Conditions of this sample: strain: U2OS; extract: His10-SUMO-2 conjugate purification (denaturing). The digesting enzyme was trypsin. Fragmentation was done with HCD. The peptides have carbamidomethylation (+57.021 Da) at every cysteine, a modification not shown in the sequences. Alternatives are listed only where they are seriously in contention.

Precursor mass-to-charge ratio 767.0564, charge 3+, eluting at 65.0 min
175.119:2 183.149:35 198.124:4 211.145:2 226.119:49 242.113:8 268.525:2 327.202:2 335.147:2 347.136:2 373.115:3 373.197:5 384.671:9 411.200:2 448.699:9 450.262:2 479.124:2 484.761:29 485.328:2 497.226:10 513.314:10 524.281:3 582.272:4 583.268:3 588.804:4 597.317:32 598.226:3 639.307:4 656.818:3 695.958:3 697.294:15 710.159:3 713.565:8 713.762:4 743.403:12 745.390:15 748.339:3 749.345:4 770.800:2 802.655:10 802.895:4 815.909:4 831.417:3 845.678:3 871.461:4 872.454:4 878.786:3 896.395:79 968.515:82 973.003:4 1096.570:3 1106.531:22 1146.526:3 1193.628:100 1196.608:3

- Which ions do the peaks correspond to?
  y1 +R (175.119), y4 +PQL (513.314), y6 +TE (743.403), y7 +Q (871.461), y8 +P (968.515), y8(2+) (484.761), y9 +Q (1096.570), y10 +P (1193.628), y10(2+) (597.317), b3 +DPC (373.115), b5 +PQ (598.226), b6 +V (697.294), b8 +AQ (896.395), b10 +PI (1106.531), y10-NH3(2+) (588.804), internal PI-CO (183.149), internal PQ-CO (198.124), internal PI (211.145), internal PQ (226.119), internal PQVAQ (524.281), internal PCPQV (582.272)

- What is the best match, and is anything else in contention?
  DPCPQVAQPIPQPQTEPQLR
P(correct): 0.98